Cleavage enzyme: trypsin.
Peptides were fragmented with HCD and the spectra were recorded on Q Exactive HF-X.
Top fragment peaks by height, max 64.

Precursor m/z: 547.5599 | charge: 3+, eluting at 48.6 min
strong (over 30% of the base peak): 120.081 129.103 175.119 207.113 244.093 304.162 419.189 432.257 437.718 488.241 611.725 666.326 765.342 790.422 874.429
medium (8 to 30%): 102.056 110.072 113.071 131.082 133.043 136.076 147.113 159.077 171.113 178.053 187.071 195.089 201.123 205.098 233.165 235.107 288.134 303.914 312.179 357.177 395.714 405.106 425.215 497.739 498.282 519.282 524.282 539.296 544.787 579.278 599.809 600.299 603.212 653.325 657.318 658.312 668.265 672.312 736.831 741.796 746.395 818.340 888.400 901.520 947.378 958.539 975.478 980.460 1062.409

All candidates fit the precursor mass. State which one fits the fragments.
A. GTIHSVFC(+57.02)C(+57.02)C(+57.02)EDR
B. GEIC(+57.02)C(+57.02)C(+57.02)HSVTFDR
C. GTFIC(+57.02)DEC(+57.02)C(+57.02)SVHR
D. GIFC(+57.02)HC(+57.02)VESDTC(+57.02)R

The answer is C.

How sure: confident, 99%
Ions assigned:
m/z 102.056: imm(E)
m/z 110.072: imm(H)
m/z 120.081: imm(F)
m/z 131.082: a2
m/z 133.043: imm(C(cam))
m/z 159.077: b2
m/z 175.119: y1
m/z 288.134: b3-H2O
m/z 312.179: y2
m/z 405.106: int C(+57.02)DE
m/z 498.282: y4
m/z 603.212: y9-NH3++
m/z 611.725: y9++
m/z 658.312: y5
m/z 668.265: y10++
m/z 741.796: y11++
m/z 818.340: y6
m/z 947.378: y7
m/z 1062.409: y8